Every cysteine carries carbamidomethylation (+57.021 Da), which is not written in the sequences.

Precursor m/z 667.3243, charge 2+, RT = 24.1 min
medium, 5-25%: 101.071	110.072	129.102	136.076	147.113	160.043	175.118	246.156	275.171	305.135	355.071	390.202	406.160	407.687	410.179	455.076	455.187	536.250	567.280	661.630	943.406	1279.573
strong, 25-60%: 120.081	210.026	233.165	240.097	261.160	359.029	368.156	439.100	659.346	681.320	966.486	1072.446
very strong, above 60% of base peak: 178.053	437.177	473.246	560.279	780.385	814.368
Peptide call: [Gln->pyro-Glu]-QQQSVVNYEQK (99%)
Formula: C57H88N16O21 | Calculated monoisotopic mass: 1332.6310 Da | Intensity explained: 33% | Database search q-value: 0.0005 | Order not fixed by the main ion series: Q1-Q2, Y8-E9
Labelled peaks: 101.071 -> imm Q | 129.102 -> y(1)-H2O | 136.076 -> imm Y | 147.113 -> y(1) | 240.097 -> b(2) | 275.171 -> y(2) | 368.156 -> b(3) | 437.177 -> b(4)-H2O | 455.187 -> b(4) | 536.250 -> b(5)-H2O | 567.280 -> y(4) | 681.320 -> y(5) | 780.385 -> y(6) | 966.486 -> y(8)

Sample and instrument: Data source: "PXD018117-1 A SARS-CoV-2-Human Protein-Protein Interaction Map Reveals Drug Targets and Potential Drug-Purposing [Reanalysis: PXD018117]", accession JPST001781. The sample was digested using trypsin. The data come from Q Exactive Plus.